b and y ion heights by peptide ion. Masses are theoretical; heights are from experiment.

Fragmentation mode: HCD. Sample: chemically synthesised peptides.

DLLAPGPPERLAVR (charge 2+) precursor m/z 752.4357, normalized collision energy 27
175.119 19 y1
229.118 7 b2
342.202 16 b3
413.239 6 b4
469.283 2 y8²⁺
546.320 20 y10²⁺
581.838 7 y11²⁺
614.410 6 y5
638.380 5 y12²⁺
694.922 100 y13²⁺
1091.632 8 y10
1230.684 1 b12
1329.753 11 b13

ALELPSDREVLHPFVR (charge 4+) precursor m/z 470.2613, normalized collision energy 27
175.119 2 y1
185.128 28 b2
259.658 13 y4²⁺
314.171 8 b3
328.187 7 y5²⁺
384.893 2 y9³⁺
421.256 3 y3
434.264 1 y7²⁺
452.246 2 y11³⁺
454.245 2 b12³⁺
484.597 100 y12³⁺
518.309 43 y4
522.291 56 y13³⁺
565.306 97 y14³⁺
576.835 3 y9²⁺
603.000 11 y15³⁺
655.367 5 y5
677.865 5 y11²⁺
726.391 91 y12²⁺
768.452 1 y6
782.933 4 y13²⁺

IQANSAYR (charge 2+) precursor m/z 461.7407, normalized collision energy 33
175.119 7 y1
242.150 15 b2
313.187 2 b3
338.182 7 y2
409.219 5 y3
496.251 9 y4
610.294 19 y5
681.331 100 y6
809.390 26 y7

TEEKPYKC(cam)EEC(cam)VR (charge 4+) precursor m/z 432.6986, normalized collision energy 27
175.119 6 y1
231.098 13 b2
274.187 7 y2
414.186 9 y9³⁺
426.671 6 y6²⁺
434.218 23 y3
456.885 7 y10³⁺
490.718 12 y7²⁺
499.899 17 y11³⁺
518.742 1 b8²⁺
542.913 30 y12³⁺
563.261 13 y4
572.250 11 y8²⁺
620.776 100 y9²⁺
684.824 9 y10²⁺
692.303 10 y5
749.345 1 y11²⁺
852.334 12 y6
980.429 4 y7

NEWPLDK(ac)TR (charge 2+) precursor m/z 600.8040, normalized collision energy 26
175.119 1 y1
244.093 28 b2
276.167 1 y2
386.222 11 y6²⁺
430.172 31 b3
446.272 3 y3
479.261 25 y7²⁺
527.225 1 b4
561.299 4 y4
674.383 4 y5
771.436 100 y6
957.515 16 y7

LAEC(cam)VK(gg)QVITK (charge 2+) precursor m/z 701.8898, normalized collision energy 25
147.113 29 y1
185.128 34 b2
248.160 61 y2
314.171 25 b3
361.245 43 y3
460.313 19 y4
474.202 16 b4
545.308 54 y8²⁺
573.270 15 b5
588.372 34 y5
609.829 100 y9²⁺
645.348 90 y10²⁺
815.408 21 b6
830.509 71 y6
929.578 29 y7
943.467 10 b7
1042.535 36 b8
1089.609 53 y8
1155.619 49 b9
1218.651 25 y9
1256.667 21 b10

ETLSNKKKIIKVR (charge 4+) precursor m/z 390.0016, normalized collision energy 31
175.119 21 y1
201.645 2 y3²⁺
258.187 4 y4²⁺
274.187 12 y2
314.729 3 y5²⁺
376.264 10 y9³⁺
378.776 4 y6²⁺
402.282 23 y3
405.275 100 y10³⁺
442.824 6 y7²⁺
442.970 46 y11³⁺
476.652 4 y12³⁺
506.871 10 y8²⁺
515.366 15 y4
563.893 6 y9²⁺
607.409 29 y10²⁺
628.450 9 y5
663.951 2 y11²⁺
756.545 7 y6
884.640 3 y7

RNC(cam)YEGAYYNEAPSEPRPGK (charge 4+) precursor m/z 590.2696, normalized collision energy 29
147.113 2 y1
216.095 7 b3²⁺
271.151 4 b2
277.674 3 y5²⁺
297.626 4 b4²⁺
301.187 5 y3
362.148 4 b5²⁺
385.711 2 y7²⁺
390.658 7 b6²⁺
426.177 5 b7²⁺
431.182 28 b3
434.238 60 y8²⁺
448.890 4 y12³⁺
469.756 28 y9²⁺
503.244 3 y13³⁺
507.709 2 b8²⁺
534.278 12 y10²⁺
554.341 39 y5
589.240 2 b9²⁺
591.299 56 y11²⁺
594.245 23 b4
672.831 32 y12²⁺
683.383 6 y6
710.783 4 b11²⁺
723.288 17 b5
754.362 17 y13²⁺
770.416 14 y7
780.309 39 b6
789.881 2 y14²⁺
818.392 15 y15²⁺
851.346 76 b7
867.468 100 y8
882.913 3 y16²⁺
938.505 20 y9
1014.410 44 b8
1067.548 7 y10
1177.473 4 b9
1181.591 6 y11

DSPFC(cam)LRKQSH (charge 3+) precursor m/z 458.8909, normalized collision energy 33
156.077 77 y1
203.066 24 b2
243.109 17 y2
371.167 2 y3
384.727 5 y6²⁺
464.743 41 y7²⁺
499.262 3 y4
538.277 100 y8²⁺
586.803 92 y9²⁺
630.319 2 y10²⁺
655.363 2 y5
768.448 3 y6
928.478 8 y7
1075.547 3 y8

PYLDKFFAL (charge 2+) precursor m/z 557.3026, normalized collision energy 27
132.102 17 y1
203.139 20 y2
261.123 66 b2
350.207 3 y3
374.207 14 b3
456.237 9 b7²⁺
489.234 11 b4
491.755 29 b8²⁺
617.329 9 b5
625.371 9 y5
740.398 37 y6
764.398 11 b6
853.482 100 y7
911.466 23 b7
982.503 23 b8
1016.545 54 y8

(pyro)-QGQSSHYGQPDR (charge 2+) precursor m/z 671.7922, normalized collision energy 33
169.061 4 b2
175.119 55 y1
290.146 3 y2
297.119 47 b3
384.151 7 b4
387.199 81 y3
436.704 39 y7²⁺
480.220 14 y8²⁺
515.257 13 y4
523.736 15 y9²⁺
572.279 100 y5
587.765 3 y10²⁺
608.242 54 b6
616.276 2 y11²⁺
735.342 97 y6
771.306 29 b7
828.327 18 b8
872.401 33 y7
956.386 41 b9
959.433 15 y8
1046.465 11 y9
1168.465 15 b11

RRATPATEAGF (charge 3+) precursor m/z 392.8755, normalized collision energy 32
166.086 70 y1
223.108 19 y2
243.151 2 b4²⁺
327.196 8 b6²⁺
377.720 16 b7²⁺
442.241 100 b8²⁺
477.759 22 b9²⁺
506.270 18 b10²⁺
582.347 3 b5
653.384 3 b6